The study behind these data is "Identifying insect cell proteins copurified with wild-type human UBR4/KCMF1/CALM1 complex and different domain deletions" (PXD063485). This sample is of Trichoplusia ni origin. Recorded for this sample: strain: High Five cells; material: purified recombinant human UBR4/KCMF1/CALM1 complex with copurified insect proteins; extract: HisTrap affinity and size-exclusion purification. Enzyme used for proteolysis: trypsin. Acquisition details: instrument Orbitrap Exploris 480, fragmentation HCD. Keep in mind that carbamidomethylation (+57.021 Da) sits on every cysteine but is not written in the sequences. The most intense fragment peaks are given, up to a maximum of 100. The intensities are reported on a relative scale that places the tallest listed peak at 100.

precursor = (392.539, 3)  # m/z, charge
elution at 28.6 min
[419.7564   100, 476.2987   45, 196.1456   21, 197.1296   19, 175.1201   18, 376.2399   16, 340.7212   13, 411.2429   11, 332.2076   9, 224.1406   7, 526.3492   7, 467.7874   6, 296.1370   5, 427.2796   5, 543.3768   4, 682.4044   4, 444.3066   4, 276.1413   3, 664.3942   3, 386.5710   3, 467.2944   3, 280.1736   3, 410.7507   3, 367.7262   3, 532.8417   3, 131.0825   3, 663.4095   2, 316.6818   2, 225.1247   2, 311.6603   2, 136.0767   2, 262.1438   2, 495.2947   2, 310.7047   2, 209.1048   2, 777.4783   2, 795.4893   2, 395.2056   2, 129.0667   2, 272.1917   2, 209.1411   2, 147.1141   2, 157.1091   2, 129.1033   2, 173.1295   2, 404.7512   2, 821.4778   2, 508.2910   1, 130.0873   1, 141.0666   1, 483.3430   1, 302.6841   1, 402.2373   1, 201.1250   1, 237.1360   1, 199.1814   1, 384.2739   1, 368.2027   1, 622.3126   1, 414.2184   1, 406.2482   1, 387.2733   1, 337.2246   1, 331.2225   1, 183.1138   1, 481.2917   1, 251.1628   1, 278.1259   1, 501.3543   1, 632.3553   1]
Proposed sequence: HLYHALYMK
Est. probability: 90%
Next best: none found
Calculated mass: 1174.5957 Da
Cleavages seen: 5 of 8
From protein: Ribosomal protein L19 (LOC113496638, A0A7E5VTX2)
Species: Trichoplusia ni
Order taken from the database: H1-Y3, Y7-M8
Peak identities:
  147.1141 y1
  414.2184 b3
  276.1413 b4^2
  622.3126 b5
  311.6603 b5^2
  368.2027 b6^2
  129.1033 y1-H2O
  130.0873 y1-NH3
  136.0767 Y immonium